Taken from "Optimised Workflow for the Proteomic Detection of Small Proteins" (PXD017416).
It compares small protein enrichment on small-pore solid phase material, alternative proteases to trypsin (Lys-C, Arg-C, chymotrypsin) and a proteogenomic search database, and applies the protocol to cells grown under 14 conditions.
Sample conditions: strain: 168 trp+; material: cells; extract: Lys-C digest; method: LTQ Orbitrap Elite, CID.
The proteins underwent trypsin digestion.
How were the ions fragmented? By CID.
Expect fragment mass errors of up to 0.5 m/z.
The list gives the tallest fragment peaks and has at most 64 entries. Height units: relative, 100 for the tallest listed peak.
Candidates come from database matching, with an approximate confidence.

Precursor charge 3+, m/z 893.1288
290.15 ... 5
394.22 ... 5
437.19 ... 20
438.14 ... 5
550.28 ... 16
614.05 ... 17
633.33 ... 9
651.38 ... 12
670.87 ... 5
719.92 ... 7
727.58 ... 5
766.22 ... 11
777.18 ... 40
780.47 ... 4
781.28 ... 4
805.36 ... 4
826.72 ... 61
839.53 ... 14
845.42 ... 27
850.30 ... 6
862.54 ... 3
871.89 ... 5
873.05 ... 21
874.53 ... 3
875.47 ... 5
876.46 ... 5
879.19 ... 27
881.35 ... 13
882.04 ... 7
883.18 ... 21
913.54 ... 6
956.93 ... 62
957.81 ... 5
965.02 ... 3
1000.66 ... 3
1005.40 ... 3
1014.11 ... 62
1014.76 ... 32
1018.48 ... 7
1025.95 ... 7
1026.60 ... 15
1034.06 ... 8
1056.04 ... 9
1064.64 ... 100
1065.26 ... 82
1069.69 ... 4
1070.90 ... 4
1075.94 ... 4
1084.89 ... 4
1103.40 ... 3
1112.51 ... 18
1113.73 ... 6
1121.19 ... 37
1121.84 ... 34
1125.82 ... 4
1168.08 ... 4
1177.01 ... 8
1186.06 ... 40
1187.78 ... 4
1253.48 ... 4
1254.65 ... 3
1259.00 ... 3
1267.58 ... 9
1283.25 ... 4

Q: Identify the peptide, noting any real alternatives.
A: (+43.01)-TYELTDFIVNVLGVEDVGATLHTK (prob. 90%)

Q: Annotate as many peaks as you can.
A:
y20^2 1064.64
y19^2 1014.11
y18^2 956.93
y16^2 or y8 826.72
y15^2 777.18
y22^2 1186.06
y21^2 1121.19
y23^3 845.42
y17^2 883.18
b3 437.19
y21-H2O^2 or y21-NH3^2 1112.51
y12^2 614.05
b4 550.28
b8 1026.60
b5 651.38
b6 766.22
y20-H2O^2 or y20-NH3^2 1056.04
b5-H2O 633.33
y23^2 1267.58
y22-H2O^2 or y22-NH3^2 1177.01
y14^2 719.92
b7 913.54
b2-H2O 290.15
y7 727.58
b3 iso1 438.14

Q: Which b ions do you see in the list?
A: b3, b4, b5, b6, b7 and b8.

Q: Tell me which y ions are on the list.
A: y7, y12, y14, y15, y17, y18, y19, y20, y21, y22 and y23.

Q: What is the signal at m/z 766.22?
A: The peak at m/z 766.22 comes from b6, that is, the first 6 residues (TYELTD), charge 1+.